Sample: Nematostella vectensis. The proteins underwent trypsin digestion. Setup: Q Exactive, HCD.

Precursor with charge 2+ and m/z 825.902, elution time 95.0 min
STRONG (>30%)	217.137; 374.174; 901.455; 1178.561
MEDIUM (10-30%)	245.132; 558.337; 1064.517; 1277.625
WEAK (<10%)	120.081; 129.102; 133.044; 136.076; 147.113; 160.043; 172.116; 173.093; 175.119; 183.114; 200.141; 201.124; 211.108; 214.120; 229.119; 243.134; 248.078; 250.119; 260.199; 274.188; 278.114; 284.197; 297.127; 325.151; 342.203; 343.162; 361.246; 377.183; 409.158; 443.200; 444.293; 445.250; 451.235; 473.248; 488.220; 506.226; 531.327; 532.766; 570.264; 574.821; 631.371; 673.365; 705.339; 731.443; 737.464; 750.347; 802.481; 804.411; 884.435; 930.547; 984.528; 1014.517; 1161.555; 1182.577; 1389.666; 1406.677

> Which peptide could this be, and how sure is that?
MLEVNYPMDNGIVR (confidence 99%)

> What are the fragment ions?
136.076 (immonium Y) | 175.119 (y1) | 201.124 (internal EV-28) | 211.108 (internal EV-18) | 214.120 (internal VN) | 217.137 (a2) | 229.119 (internal EV) | 243.134 (internal LE) | 245.132 (b2) | 250.119 (internal NY-28) | 274.188 (y2) | 278.114 (internal NY) | 325.151 (internal EVN-18) | 342.203 (internal LEV) | 343.162 (internal EVN) | 374.174 (b3) | 377.183 (internal VNY) | 444.293 (y4) | 445.250 (a4) | 451.235 (y8^2) | 473.248 (b4) | 506.226 (internal EVNY) | 532.766 (y9^2) | 558.337 (y5) | 570.264 (b5-17) | 673.365 (y6) | 750.347 (b6) | 804.411 (y7) | 884.435 (y8-17) | 901.455 (y8) | 1064.517 (y9) | 1178.561 (y10) | 1277.625 (y11) | 1389.666 (y12-17) | 1406.677 (y12)

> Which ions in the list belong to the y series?
y1, y2, y4, y5, y6, y7, y8, y9, y10, y11 and y12.

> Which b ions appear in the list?
b2, b3, b4 and b6.

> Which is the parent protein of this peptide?
Uncharacterized protein (NEMVEDRAFT_v1g186733, A7S7W1), residues 67 to 80.